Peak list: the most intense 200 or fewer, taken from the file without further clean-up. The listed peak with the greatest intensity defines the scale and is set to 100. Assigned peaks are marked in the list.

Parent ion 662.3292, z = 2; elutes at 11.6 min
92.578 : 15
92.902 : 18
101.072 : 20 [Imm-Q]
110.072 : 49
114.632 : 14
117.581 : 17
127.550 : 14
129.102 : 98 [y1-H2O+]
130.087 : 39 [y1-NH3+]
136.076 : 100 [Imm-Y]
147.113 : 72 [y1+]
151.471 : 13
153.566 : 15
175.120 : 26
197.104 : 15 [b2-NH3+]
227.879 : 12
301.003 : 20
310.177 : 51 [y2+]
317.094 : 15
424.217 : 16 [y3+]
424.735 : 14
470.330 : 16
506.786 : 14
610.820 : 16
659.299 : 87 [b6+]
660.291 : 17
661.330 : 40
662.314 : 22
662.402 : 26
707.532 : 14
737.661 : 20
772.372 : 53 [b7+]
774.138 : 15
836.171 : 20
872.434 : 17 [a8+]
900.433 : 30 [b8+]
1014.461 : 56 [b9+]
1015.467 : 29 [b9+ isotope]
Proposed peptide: GRANMEIQNYK
Reliability: near certain
Calculated monoisotopic mass: 1322.6401 Da
Precursor mass error: +2.8 ppm
Backbone bonds with an ion: 5 of 10
Source protein: Uncharacterized protein (NITMOv2_1002, A0A0K2G9A6)
Position in protein: 35-45
Neutral mass: 1322.644 Da
Residues the ladder does not order: G1-E6

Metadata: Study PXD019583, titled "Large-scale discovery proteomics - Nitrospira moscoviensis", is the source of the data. The sample material stems from Nitrospira moscoviensis. Sample conditions: strain: M-1; genome: NZ_CP011801.1; material: cells; medium: NOB mineral salts medium with nitrite; setting: membrane bioreactor, steady state; extract: membrane protein fraction (DDM solubilised). Digestion protease: trypsin. Acquisition instrument: Q Exactive.